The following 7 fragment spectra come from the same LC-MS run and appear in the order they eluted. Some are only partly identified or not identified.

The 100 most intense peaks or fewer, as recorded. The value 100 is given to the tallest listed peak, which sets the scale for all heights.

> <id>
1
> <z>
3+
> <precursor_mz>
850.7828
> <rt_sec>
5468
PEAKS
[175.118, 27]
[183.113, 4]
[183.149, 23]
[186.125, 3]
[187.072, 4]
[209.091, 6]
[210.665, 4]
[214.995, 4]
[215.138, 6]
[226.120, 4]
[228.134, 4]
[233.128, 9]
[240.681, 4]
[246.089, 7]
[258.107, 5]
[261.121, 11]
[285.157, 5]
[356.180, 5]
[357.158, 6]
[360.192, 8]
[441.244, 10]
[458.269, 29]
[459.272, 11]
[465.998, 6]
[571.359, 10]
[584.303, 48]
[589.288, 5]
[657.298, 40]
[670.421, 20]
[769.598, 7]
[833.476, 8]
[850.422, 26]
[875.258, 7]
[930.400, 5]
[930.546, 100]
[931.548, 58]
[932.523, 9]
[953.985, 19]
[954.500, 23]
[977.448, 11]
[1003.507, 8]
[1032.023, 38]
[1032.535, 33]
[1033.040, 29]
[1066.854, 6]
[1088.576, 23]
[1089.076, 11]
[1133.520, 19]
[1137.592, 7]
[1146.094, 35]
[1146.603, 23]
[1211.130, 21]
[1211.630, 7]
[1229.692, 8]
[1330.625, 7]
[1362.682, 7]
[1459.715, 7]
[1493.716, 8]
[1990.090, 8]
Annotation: 175.118 y1, 228.134 NL internal, 233.128 PY-28 internal, 246.089 MN internal, 261.121 PY internal, 356.180 b3-18, 357.158 b3-17, 360.192 PYV internal, 441.244 y4-17, 458.269 y4, 459.272 y4 iso1, 571.359 y5, 670.421 y6, 833.476 y7, 930.546 y8, 931.548 y8 iso1, 953.985 y17^2, 1003.507 y18^2, 1032.023 y19^2, 1088.576 y20^2, 1089.076 y20^2 iso1, 1211.130 y22^2, 1211.630 y22^2 iso1, 1229.692 y11
Proposed sequence: KMNLGVGAYRDDNGKPYVLPSVR isolated at M+1
Match probability: 0.90

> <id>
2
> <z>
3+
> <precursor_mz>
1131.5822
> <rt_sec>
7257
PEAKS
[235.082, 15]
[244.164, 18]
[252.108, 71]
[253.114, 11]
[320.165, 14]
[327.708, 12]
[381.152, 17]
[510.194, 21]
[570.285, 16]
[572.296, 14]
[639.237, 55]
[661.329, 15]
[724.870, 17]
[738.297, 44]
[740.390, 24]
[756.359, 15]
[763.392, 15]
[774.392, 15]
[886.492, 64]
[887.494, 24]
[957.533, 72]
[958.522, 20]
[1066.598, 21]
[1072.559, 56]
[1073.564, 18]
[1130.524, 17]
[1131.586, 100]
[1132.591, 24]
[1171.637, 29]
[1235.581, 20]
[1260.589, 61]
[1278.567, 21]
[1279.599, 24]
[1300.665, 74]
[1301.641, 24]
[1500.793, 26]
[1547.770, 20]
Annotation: 235.082 b2-17, 252.108 b2, 253.114 b2 iso1, 381.152 b3, 510.194 b4, 639.237 b5, 738.297 b6, 774.392 b14^2, 886.492 y8, 887.494 y8 iso1, 957.533 y9, 1072.559 y10, 1073.564 y10 iso1, 1171.637 y11, 1235.581 b11, 1300.665 y12, 1500.793 y14, 1547.770 b14
Proposed sequence: NHEEEVKGLQAQIASSGLTVEVDAPKSQDLAK isolated at M+1
Match probability: 0.90

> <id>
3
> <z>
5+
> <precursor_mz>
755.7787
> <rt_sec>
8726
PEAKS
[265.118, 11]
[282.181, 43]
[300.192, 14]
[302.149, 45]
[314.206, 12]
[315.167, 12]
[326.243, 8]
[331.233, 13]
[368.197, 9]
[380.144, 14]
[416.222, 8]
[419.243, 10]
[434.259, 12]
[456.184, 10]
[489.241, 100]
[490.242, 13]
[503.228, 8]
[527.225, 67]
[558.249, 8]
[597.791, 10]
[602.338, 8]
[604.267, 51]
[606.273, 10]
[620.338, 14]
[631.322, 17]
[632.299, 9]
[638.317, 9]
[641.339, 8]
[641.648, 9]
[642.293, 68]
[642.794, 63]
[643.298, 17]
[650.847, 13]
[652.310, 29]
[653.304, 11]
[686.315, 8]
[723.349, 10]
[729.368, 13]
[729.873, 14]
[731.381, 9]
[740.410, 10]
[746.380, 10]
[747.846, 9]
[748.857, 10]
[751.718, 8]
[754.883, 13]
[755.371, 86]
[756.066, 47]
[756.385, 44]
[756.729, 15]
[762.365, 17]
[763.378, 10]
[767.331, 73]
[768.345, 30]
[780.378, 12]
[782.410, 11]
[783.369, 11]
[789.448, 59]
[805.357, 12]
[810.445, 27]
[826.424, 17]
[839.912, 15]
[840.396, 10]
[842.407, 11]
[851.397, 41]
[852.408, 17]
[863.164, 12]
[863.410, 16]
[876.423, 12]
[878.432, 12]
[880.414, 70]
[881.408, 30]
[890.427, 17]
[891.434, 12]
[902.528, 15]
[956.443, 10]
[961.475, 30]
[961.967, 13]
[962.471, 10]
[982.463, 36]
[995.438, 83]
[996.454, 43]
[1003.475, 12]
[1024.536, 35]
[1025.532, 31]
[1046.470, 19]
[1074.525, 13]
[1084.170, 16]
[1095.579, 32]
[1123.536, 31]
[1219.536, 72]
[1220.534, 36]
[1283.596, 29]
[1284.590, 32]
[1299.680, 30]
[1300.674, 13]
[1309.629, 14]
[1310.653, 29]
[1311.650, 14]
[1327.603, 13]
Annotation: 282.181 LVS-18 internal, 300.192 LVS internal, 314.206 SLL internal, 315.167 DAK internal, 326.243 b3, 489.241 y5, 490.242 y5 iso1, 597.791 y11^2, 604.267 y6, 747.846 y14^2, 767.331 y7, 783.369 y15^2, 839.912 y16^2, 880.414 y8, 961.475 y18^2, 995.438 y9, 1123.536 y10
Proposed sequence: ILVSLLQANRNEGDDVDKDLAGQDAKDLYDAGEGR isolated at M+1
Match probability: 0.85

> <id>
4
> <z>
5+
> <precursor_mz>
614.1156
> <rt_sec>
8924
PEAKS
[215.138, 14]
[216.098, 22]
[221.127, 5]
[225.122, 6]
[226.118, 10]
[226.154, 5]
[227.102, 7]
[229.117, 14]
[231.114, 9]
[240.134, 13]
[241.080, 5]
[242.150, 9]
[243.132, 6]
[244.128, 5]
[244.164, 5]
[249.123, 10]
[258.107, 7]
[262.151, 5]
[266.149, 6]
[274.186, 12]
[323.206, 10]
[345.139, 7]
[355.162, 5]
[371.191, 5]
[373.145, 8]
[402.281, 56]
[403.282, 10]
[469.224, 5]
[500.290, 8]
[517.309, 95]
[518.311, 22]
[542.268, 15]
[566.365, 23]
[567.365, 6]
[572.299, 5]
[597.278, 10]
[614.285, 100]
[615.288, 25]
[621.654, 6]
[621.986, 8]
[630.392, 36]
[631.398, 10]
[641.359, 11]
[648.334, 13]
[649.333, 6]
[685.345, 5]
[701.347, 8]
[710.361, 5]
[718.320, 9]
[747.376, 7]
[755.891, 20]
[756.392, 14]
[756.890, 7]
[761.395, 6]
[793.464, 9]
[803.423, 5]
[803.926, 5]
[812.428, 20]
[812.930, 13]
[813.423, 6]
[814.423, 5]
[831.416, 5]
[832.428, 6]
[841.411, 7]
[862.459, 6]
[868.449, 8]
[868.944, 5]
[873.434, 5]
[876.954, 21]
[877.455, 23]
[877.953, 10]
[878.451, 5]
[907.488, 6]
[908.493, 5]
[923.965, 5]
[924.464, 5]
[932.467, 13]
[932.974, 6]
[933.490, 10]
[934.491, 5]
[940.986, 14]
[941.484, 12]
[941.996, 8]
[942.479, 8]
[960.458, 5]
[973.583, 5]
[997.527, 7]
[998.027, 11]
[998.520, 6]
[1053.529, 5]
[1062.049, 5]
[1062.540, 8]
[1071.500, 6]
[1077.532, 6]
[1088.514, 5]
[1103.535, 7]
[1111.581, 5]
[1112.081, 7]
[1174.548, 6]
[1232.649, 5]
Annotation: 215.138 EL-28 internal, 216.098 b2, 225.122 EL-18 internal, 229.117 VE internal, 242.150 LQ internal, 243.132 EL internal, 244.128 DK internal, 258.107 QE internal, 274.186 y2, 371.191 ELQ internal, 402.281 y3, 403.282 y3 iso1, 517.309 y4, 518.311 y4 iso1, 630.392 y5, 631.398 y5 iso1, 641.359 y10^2, 747.376 y12-17^2, 755.891 y12^2, 756.392 y12^2 iso1, 756.890 y12^2 iso2, 793.464 y6, 803.423 y13-18^2, 803.926 y13-17^2, 812.428 y13^2, 812.930 y13^2 iso1, 868.449 y14-17^2, 868.944 y14-17^2 iso1, 876.954 y14^2, 877.455 y14^2 iso1, 877.953 y14^2 iso2, 878.451 y14^2 iso3, 907.488 y7, 908.493 y7 iso1, 932.467 y15-17^2, 932.974 y15-17^2 iso1, 940.986 y15^2, 941.484 y15^2 iso1, 997.527 y16^2, 998.027 y16^2 iso1, 998.520 y16^2 iso2, 1053.529 y17-17^2, 1062.049 y17^2, 1111.581 y18^2, 1112.081 y18^2 iso1
Proposed sequence: NTRTN(+0.98)EKVELQELNDRFANYIDKVR
Match probability: 0.50
Runners-up: N(+0.98)TRTNEKVELQELNDRFANYIDKVR (0.40)
The fragments leave the site open.

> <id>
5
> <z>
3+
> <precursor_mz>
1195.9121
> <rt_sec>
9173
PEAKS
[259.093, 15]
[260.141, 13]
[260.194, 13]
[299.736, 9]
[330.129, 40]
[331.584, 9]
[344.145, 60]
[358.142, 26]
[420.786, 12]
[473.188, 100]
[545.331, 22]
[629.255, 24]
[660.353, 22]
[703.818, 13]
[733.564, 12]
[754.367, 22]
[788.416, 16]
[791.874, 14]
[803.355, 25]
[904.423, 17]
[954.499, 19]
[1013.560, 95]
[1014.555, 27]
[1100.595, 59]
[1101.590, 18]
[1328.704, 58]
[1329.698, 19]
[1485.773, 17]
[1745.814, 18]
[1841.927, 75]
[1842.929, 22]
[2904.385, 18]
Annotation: 259.093 EE internal, 260.141 MK internal, 260.194 y2, 330.129 AEE internal, 344.145 b3, 358.142 PME internal, 473.188 b4, 545.331 y5, 629.255 PMEGVD internal, 660.353 y6, 788.416 y7, 803.355 b7, 1013.560 y9, 1014.555 y9 iso1, 1100.595 y10, 1101.590 y10 iso1, 1328.704 y12, 1329.698 y12 iso1, 1841.927 y17, 1842.929 y17 iso1
Proposed sequence: (+42.01)-TAEEMKATESGAQSAPLPMEGVDISPKQDEGVLK
Match probability: 0.90

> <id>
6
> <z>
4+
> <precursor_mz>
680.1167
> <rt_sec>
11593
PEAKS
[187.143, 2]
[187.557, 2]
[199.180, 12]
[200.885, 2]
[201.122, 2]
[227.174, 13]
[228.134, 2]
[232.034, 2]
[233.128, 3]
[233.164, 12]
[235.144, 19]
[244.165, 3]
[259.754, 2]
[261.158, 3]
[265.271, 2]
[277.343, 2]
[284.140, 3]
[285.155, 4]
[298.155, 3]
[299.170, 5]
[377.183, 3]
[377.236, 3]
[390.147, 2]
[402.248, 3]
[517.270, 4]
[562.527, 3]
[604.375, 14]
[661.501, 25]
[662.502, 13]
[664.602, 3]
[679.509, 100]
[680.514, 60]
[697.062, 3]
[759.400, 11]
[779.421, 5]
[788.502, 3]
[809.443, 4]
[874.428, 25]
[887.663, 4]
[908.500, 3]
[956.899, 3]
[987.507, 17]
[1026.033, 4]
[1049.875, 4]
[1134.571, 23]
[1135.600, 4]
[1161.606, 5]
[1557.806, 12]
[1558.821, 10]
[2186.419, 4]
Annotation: 201.122 a2, 228.134 AVG internal, 402.248 y4, 517.270 y5, 759.400 y7, 874.428 y8, 987.507 y9, 1134.571 y10
Proposed sequence: DLFALARKNAPC(+57.02)ILFIDEIDAVGR
Match probability: 0.90

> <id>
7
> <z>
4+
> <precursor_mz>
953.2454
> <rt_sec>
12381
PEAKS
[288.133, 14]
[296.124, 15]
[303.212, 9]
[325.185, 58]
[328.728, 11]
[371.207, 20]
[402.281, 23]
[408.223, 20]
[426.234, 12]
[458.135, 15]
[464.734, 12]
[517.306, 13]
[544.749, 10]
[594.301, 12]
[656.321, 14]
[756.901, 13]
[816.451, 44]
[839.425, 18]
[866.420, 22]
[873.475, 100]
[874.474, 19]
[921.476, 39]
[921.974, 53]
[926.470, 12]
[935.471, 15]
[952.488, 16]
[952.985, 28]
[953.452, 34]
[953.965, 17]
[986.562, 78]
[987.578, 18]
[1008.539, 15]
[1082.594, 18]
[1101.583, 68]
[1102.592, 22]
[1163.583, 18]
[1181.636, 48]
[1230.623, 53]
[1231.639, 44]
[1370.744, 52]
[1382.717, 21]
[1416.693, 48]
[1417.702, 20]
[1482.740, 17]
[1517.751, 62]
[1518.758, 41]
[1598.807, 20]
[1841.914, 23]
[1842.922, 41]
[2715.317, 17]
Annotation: 288.133 TW internal, 303.212 y2, 325.185 VPQ internal, 371.207 b3, 402.281 y3, 426.234 PQVT internal, 517.306 y4, 816.451 y7, 866.420 b8-18, 873.475 y8, 874.474 y8 iso1, 921.476 y16^2, 921.974 y16^2 iso1, 926.470 b17-17^2, 952.985 precursor^4, 986.562 y9, 1101.583 y10, 1102.592 y10 iso1, 1230.623 y11, 1416.693 y12, 1417.702 y12 iso1, 1517.751 y13, 1518.758 y13 iso1, 1598.807 y14-18, 1841.914 y16, 1842.922 y16 iso1
Proposed sequence: WALSQSNPSALRETVVEVPQVTWEDIGGLEDVKR isolated at M+1
Match probability: 0.75
Runners-up: WALSQSN(+0.98)PSALRETVVEVPQVTWEDIGGLEDVKR (0.10); WALSQ(+0.98)SNPSALRETVVEVPQVTWEDIGGLEDVKR (0.05)

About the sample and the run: Source species: Homo sapiens. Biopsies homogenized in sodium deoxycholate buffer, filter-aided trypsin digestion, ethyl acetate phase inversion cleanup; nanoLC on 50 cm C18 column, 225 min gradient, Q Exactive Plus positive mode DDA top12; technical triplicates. Experimental condition: material: colon mucosa biopsy; clinical group: rheumatoid arthritis, gastrointestinal healthy; method: label-free LC-MS/MS, Q Exactive Plus, positive DDA. Digested with trypsin. Fragmentation = HCD.